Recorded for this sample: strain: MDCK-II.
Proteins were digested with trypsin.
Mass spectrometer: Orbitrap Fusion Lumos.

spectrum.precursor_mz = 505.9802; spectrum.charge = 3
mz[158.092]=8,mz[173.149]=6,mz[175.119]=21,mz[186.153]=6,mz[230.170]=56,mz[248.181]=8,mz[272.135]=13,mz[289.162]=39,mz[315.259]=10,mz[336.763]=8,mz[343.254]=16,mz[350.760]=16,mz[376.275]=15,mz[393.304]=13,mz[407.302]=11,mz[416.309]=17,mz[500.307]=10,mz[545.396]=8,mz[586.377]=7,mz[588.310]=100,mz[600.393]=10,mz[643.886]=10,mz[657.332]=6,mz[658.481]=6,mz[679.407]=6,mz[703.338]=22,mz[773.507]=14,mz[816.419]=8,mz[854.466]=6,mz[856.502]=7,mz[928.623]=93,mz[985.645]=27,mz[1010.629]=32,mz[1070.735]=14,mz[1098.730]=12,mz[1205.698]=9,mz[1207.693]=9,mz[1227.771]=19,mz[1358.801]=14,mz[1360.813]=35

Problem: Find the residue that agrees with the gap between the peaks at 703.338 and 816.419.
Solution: That is a gap of 113.081, so it matches leucine or isoleucine (L/I) (residue mass 113.084).

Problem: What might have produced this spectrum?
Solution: (tmt)-IK(tmt)IN(deam)GLENR
Certainty: 99%
Other possibilities: n/a

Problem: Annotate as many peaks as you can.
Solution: [(175.119, "y1"), (289.162, "y2"), (588.310, "y5"), (703.338, "y6"), (816.419, "y7"), (343.254, "b1"), (350.760, "b2²⁺"), (407.302, "b3²⁺"), (928.623, "b4"), (985.645, "b5"), (1098.730, "b6"), (1227.771, "b7"), (158.092, "y1-NH3"), (272.135, "y2-NH3"), (315.259, "a1"), (1070.735, "a6"), (500.307, "precursor-NH3³⁺"), (586.377, "K(tmt)IN(deam) internal"), (230.170, "whole tag")]

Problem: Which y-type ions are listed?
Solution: y1, y2, y5, y6 and y7.

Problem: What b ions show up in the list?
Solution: b1, b2, b3, b4, b5, b6 and b7.

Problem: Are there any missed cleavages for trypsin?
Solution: The number of missed sites is 1: after K2.

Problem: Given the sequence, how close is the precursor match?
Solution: The m/z calculates to 505.9802, so the error is +0.1 ppm.